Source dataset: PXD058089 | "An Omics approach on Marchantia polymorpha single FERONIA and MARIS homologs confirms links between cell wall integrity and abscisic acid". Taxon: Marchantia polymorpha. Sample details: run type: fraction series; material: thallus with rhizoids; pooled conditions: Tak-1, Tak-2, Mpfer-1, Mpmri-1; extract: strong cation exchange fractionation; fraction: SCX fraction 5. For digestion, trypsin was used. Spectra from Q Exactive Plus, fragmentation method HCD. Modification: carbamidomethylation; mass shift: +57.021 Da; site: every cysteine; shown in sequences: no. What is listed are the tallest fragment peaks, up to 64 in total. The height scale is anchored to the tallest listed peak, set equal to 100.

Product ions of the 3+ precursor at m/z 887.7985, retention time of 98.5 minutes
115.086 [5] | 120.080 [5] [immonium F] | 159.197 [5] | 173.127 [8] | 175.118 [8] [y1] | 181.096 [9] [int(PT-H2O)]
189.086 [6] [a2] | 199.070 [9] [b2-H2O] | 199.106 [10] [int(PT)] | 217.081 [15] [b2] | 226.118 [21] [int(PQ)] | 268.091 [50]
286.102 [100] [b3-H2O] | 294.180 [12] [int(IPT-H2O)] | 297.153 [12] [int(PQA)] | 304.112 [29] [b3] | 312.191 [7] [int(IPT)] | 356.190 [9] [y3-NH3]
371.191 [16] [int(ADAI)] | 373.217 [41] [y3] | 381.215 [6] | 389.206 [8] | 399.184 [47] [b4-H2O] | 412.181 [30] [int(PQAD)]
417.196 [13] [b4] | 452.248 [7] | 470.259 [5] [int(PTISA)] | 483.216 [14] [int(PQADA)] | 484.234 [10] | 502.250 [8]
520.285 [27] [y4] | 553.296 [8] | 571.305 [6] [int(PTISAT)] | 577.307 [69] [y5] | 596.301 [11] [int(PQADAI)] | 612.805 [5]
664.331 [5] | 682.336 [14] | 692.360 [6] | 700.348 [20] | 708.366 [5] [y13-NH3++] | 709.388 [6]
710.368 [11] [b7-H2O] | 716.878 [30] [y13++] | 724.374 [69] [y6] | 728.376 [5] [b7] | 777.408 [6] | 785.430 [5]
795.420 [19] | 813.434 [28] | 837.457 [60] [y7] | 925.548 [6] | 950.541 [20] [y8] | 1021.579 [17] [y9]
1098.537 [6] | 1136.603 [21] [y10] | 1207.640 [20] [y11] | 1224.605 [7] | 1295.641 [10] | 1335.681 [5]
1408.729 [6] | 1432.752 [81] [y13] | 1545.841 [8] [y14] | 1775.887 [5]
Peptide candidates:
1) DTSIPTISATELPQADAILFGFPTR: near certain, 99%
Theoretical neutral mass: 2660.3697 Da | Share of listed intensity explained: 76% | Bonds covered: 16 of 24 | From protein: NAD(P)H dehydrogenase (quinone) (AXG93_1913s1930, A0A176WKF2) | Protein positions: 127-151 | Order not shown by the fragments: D1-T2, P5-I7, S8-E11, P13-Q14, P23-T24